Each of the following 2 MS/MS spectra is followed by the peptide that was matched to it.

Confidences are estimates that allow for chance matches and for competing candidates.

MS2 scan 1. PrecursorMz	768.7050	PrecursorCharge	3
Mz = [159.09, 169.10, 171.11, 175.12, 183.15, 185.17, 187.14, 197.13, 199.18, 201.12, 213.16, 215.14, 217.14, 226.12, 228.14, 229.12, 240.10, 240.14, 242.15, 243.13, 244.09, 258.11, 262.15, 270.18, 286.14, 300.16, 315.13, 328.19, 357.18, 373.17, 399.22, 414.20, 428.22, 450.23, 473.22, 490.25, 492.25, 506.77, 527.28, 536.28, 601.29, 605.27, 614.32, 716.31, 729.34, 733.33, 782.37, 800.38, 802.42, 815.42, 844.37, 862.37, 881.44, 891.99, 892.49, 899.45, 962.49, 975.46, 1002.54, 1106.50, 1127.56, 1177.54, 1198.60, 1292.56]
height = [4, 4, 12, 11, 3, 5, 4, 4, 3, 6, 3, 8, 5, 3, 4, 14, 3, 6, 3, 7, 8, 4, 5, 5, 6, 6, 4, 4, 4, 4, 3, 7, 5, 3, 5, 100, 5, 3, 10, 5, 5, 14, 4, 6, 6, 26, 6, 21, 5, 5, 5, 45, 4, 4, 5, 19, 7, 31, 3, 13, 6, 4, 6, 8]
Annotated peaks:
mz,ion
175.12,y(1) +R
262.15,y(2) +S
490.25,y(4) +PM
605.27,y(5) +D
733.33,y(6) +Q
862.37,y(7) +E
975.46,y(8) +L
1106.50,y(9) +M
1177.54,y(10) +A
1292.56,y(11) +D
171.11,b(2) +VA
286.14,b(3) +D
414.20,b(4) +Q
527.28,b(5) +I
614.32,b(6) +S
729.34,b(7) +D
800.38,b(8) +A
899.45,b(9) +V
1127.56,b(11) +LD
1198.60,b(12) +A
473.22,y(4)-NH3
716.31,y(6)-NH3
844.37,y(7)-H2O
782.37,b(8)-H2O
881.44,b(9)-H2O
185.17,internal VL-CO
201.12,internal IS
213.16,internal VL
215.14,internal LE-CO
229.12,internal LD
240.10,internal EQ-H2O
242.15,internal QI
243.13,internal LE
244.09,internal DQ
258.11,internal EQ
300.16,internal LDA
315.13,internal ADQ
328.19,internal VLD
357.18,internal DQI
373.17,internal SDAV
399.22,internal DAVL
428.22,internal ADQI
Best match: VADQISDAVLDAMLEQDPMSR, 99%
Precursor mass error: +6.9 ppm

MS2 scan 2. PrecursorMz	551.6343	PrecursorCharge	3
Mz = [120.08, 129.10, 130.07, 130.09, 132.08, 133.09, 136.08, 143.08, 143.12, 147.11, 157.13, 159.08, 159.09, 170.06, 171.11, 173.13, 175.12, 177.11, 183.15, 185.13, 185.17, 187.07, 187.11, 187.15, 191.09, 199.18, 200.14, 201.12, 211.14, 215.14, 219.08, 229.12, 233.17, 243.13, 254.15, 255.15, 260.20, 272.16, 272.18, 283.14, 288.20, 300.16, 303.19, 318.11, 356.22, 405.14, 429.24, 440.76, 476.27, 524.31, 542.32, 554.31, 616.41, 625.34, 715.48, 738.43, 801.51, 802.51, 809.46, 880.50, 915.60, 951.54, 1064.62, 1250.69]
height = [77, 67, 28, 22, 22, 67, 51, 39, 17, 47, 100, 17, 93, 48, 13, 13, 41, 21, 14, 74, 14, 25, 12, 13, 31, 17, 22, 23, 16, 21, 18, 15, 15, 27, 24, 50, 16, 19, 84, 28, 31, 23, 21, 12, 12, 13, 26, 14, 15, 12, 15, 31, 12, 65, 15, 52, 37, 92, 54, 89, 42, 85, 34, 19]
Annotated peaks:
mz,ion
175.12,y(1) +R
288.20,y(2) +I
554.31,y(4) +HE
625.34,y(5) +A
738.43,y(6) +I
809.46,y(7) +A
880.50,y(8) +A
440.76,y(8)(2+)
951.54,y(9) +A
476.27,y(9)(2+)
1064.62,y(10) +L
1250.69,y(12) +GE
185.13,b(2) +LA
272.16,b(3) +S
254.15,b(3)-H2O
157.13,a(2)
300.16,internal GEL
318.11,internal MGE
405.14,internal SMGE
Best match: LASMGELAAAIAHEIR, 99%
Precursor mass error: +5.7 ppm

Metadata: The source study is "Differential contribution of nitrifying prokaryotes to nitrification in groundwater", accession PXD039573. Recorded for this sample: material: groundwater filter biomass (0.2 µm); setting: karstic carbonate rock aquifer groundwater; extract: phenol-chloroform protein extract, in-gel tryptic digest. Protease used: trypsin. MS2 spectra: HCD, acquired on Q Exactive HF.